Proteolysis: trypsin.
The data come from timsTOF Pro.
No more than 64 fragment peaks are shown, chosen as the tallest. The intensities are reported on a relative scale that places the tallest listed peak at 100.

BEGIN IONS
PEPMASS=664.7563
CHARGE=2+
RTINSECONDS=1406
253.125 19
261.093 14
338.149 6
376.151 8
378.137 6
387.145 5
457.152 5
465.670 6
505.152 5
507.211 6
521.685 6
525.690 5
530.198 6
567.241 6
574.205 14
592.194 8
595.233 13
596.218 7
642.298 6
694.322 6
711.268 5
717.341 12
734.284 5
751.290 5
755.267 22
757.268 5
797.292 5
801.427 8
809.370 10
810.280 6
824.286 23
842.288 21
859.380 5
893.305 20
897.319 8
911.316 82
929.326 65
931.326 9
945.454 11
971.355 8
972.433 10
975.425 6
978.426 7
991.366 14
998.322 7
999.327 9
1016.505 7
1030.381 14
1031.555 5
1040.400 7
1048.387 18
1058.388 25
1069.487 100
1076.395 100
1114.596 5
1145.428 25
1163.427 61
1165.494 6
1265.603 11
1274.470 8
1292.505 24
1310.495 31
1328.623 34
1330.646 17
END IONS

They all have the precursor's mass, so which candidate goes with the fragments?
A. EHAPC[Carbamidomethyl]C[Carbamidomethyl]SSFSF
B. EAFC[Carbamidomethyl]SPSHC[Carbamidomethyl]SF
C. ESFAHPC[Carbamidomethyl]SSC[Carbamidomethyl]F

A
Counting the matched b and y ions gives 10 for A, 3 for B and 2 for C.

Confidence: near certain, 99%
Peaks accounted for:
b3: 338.149
b6^2+: 378.137
int(PC[Carbamidomethyl]C[Carbamidomethyl]S): 505.152
b5: 595.233
y6: 734.284
b6: 755.267
b7-18: 824.286
b7: 842.288
b8-18: 911.316
b8: 929.326
y8: 991.366
b9-18: 1058.388
b9: 1076.395
b10-18: 1145.428
b10: 1163.427